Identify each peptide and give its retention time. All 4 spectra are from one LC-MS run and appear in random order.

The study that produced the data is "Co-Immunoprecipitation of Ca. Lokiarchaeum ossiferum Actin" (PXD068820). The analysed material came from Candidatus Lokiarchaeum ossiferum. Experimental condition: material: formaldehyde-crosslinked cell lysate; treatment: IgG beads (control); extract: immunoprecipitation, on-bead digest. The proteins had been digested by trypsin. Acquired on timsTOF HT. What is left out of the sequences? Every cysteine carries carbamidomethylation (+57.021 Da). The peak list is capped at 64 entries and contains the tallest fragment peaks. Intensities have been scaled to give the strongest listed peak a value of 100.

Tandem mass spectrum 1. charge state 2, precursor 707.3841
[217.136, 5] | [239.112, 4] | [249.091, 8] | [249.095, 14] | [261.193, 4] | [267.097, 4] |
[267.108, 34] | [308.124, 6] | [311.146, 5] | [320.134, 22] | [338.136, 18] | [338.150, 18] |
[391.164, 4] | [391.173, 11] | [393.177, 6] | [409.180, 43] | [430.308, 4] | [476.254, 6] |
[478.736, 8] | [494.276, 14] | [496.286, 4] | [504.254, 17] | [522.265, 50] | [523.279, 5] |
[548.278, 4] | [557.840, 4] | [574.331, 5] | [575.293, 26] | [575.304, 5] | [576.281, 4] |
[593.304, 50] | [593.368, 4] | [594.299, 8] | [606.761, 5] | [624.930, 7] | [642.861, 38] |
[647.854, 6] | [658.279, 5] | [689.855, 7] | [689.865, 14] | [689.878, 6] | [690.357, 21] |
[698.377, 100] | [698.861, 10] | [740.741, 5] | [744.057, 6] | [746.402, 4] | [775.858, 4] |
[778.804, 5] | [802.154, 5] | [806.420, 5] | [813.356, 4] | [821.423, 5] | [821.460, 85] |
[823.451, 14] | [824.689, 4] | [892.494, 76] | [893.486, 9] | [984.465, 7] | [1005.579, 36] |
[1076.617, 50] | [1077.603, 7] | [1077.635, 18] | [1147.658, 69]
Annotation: y4 430.308 | y5 593.368 | y7 821.460 | y8 892.494 | y9 1005.579 | y10 1076.617 | y11 1147.658 | y11²⁺ 574.331 | y12²⁺ 642.861 | b2 267.108 | b3 338.150 | b4 409.180 | b5 522.265 | b6 593.304 | b7 690.357 | b9 984.465 | b2-H2O 249.095 | b3-H2O 320.134 | b4-H2O 391.173 | b5-H2O 504.254 | b6-H2O 575.293 | a2 239.112 | a5 494.276 | precursor-H2O²⁺ 698.377 | precursor-NH3²⁺ 698.861
ID: EHAALAPMYLGIK
Confidence: confident, 99%
Runners-up: none in contention
RT: 44.1 min

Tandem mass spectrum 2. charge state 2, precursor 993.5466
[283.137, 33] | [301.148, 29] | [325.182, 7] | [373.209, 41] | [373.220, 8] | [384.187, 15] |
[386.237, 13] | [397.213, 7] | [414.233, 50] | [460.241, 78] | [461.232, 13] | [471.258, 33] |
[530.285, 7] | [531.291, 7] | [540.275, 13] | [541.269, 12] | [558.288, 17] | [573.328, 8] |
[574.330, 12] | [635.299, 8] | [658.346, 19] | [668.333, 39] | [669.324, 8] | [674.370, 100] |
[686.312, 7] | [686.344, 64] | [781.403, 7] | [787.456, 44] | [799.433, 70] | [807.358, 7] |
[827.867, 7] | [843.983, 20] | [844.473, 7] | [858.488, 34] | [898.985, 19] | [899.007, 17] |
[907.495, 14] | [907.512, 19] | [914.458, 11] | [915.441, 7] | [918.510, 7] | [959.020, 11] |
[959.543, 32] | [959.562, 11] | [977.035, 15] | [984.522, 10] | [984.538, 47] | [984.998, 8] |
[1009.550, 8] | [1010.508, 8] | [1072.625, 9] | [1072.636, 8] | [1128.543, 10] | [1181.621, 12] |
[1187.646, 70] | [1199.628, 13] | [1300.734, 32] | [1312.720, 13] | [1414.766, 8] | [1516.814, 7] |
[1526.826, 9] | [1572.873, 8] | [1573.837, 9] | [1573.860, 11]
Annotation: y3 373.209 | y4 460.241 | y5 573.328 | y6 674.370 | y7 787.456 | y8 858.488 | y9 959.543 | y10 1072.625 | y11 1187.646 | y12 1300.734 | y15 1572.873 | y17²⁺ 907.495 | b3 301.148 | b4 414.233 | b5 471.258 | b6 558.288 | b7 686.344 | b8 799.433 | b9 914.458 | b12 1199.628 | b13 1312.720 | b15 1526.826 | y17-NH3²⁺ 898.985 | b3-H2O 283.137 | b4-NH3 397.213 | b6-H2O 540.275 | b6-NH3 541.269 | b7-H2O 668.333 | b7-NH3 669.324 | b10-H2O 1009.550 | b10-NH3 1010.508 | b12-H2O 1181.621 | a4 386.237 | precursor-H2O²⁺ 984.538
ID: ATQIGSQIDLTAITLSPEK
Confidence: confident, 99%
Runners-up: none in contention
RT: 53.8 min

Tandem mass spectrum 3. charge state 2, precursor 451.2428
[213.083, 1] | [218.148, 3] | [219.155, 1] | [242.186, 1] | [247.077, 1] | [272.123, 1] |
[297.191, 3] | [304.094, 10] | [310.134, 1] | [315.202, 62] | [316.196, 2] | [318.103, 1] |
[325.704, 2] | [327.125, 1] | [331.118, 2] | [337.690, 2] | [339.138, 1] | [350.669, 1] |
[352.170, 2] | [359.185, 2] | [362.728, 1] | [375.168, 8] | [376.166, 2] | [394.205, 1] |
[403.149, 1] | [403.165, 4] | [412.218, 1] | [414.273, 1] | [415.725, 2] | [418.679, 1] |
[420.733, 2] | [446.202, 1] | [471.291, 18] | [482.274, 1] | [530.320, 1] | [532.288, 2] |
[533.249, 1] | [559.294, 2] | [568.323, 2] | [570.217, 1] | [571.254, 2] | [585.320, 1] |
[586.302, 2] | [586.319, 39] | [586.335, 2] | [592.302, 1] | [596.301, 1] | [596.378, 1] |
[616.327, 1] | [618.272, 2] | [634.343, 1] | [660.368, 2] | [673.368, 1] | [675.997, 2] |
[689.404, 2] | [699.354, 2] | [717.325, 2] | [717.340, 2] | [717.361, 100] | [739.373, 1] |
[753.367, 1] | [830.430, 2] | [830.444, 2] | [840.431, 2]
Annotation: y2 218.148 | y3 315.202 | y4 414.273 | y5 471.291 | y6 586.319 | y7 717.361 | y7²⁺ 359.185 | y8 830.444 | y8²⁺ 415.725 | y3-H2O 297.191 | y7-H2O 699.354 | y7-NH3²⁺ 350.669 | int MD 247.077 | int DGV 272.123 | int MDG 304.094 | int MDGV 403.165
ID: AIMDGVPAK
Confidence: confident, 99%
Runners-up: none in contention
RT: 28.4 min

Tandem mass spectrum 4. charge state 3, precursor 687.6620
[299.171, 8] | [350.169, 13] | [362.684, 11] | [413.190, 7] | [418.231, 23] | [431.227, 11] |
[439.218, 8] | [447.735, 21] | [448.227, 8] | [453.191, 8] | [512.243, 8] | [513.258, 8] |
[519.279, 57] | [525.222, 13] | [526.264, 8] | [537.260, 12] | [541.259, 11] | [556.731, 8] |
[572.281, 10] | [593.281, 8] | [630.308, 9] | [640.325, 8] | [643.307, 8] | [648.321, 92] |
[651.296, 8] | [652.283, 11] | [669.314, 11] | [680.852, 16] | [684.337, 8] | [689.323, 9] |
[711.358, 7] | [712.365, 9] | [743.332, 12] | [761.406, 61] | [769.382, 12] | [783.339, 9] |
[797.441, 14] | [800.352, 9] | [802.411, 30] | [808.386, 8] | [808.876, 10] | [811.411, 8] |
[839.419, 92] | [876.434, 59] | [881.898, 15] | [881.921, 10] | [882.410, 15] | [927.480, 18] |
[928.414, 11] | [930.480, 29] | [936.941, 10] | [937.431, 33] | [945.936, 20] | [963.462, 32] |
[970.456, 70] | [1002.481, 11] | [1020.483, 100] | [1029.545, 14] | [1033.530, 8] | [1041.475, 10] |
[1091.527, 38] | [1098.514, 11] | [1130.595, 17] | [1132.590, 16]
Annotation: y4 418.231 | y5 519.279 | y6 648.321 | y7 761.406 | y8 876.434 | y9 963.462 | y10 1020.483 | y11 1091.527 | y17²⁺ 808.386 | y18²⁺ 881.898 | y19²⁺ 945.936 | y20²⁺ 1002.481 | b3 299.171 | b6 640.325 | b7 711.358 | b9 839.419 | b10 970.456 | b12 1098.514 | b13²⁺ 593.281 | y6-H2O 630.308 | y11-H2O²⁺ 537.260 | y19-H2O²⁺ 936.941 | y19-NH3²⁺ 937.431 | b11-H2O²⁺ 512.243
ID: GLQFGHAGAMAGSDLETAEAK
Confidence: confident, 99%
Runners-up: none in contention
RT: 39.0 min